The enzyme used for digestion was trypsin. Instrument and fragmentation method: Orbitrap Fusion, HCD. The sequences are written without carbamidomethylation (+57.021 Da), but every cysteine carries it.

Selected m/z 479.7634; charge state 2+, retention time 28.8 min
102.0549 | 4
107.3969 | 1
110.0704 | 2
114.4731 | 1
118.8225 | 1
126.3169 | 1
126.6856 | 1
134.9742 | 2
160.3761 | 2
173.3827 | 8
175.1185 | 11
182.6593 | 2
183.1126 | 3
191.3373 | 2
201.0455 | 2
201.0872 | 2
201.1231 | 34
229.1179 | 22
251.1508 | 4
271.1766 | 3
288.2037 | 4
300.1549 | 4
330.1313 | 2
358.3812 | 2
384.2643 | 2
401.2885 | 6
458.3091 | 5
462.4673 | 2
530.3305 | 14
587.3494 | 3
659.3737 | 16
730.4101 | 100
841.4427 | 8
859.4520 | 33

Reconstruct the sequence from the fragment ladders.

The precursor at m/z 479.7634, charge 2+, has a neutral mass of 957.512 Da.

y ladder, read from the C-terminal end, beginning with water plus a proton (19.018):
y1 175.1185: +156.1007 = R
y2 288.2037: +113.0852 = L/I
y3 401.2885: +113.0848 = L/I
y4 530.3305: +129.0420 = tentatively E
y5 659.3737: +129.0432 = E
y6 730.4101: +71.0364 = A
y7 859.4520: +129.0419 = E
From the end of the y ladder to the whole peptide (MH+): 99.07 = V

Starting from a proton (1.007), the b series reads from the N-terminus:
b2 229.1179: +228.1106 = tentatively D + L/I, or E + V, or M + P, order unknown
b3 300.1549: +71.0370 = A

From these steps alone: VEAE[129.0420]LLR. Mass does not tell L from I, so L stands for either.

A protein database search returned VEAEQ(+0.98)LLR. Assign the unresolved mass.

The gap of 129.0420 is Q(+0.98), calculated 129.043.
The peptide's calculated mass is 957.513 Da.

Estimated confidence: confident, 99%
Peak assignments: y6 730.4101 | a2 201.1231 | y7 859.4520 | b2 229.1179 | y5 659.3737 | y4 530.3305 | y1 175.1185 | y7-H2O 841.4427 | y3 401.2885 | immonium E 102.0549 | b3 300.1549 | y2 288.2037 | y2-NH3 271.1766 | int EAE 330.1313 | y3-NH3 384.2643 | int EA 201.0872